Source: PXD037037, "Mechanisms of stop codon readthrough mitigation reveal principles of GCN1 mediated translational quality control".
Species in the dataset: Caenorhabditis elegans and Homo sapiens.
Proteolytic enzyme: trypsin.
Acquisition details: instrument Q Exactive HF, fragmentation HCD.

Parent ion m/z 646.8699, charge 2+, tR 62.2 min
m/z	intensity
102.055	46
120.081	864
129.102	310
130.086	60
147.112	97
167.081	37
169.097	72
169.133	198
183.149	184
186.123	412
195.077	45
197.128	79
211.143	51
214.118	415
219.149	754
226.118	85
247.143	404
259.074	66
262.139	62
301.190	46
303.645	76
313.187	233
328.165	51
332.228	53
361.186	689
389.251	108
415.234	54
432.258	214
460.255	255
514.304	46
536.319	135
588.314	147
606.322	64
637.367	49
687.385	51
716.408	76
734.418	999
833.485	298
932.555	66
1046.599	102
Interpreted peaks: 147.112 y1 +K | 332.228 y2 +K(cam) | 389.251 y3 +G | 536.319 y4 +F | 637.367 y5 +T | 734.418 y6 +P | 833.485 y7 +V | 932.555 y8 +V | 1046.599 y9 +N | 247.143 b2 +FV | 361.186 b3 +N | 460.255 b4 +V | 129.102 y1-H2O | 130.086 y1-NH3 | 716.408 y6-H2O | 219.149 a2 | 432.258 a4 | 169.133 int. VP-CO | 186.123 int. VN-CO | 197.128 int. VP | 214.118 int. VN | 313.187 int. VNV | 588.314 int. PTFGK(cam) | 120.081 immonium F
ID: FVNVVPTFGK(cam)K
P(correct): 0.90
Alternative assignments: nothing close
Modifications: carbamidomethylation on K10
Theoretical neutral mass: 1291.7289 Da
Mass error: -2.8 ppm
Explained intensity: 87%
Backbone bonds with an ion: 9 of 10
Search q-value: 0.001
Protein match: Ubiquitin-like FUBI-ribosomal protein eS30 fusion protein (FAU, P62861)
Location: 116-126
Protein's organism: Homo sapiens
Stretches of unproven order: F1-V2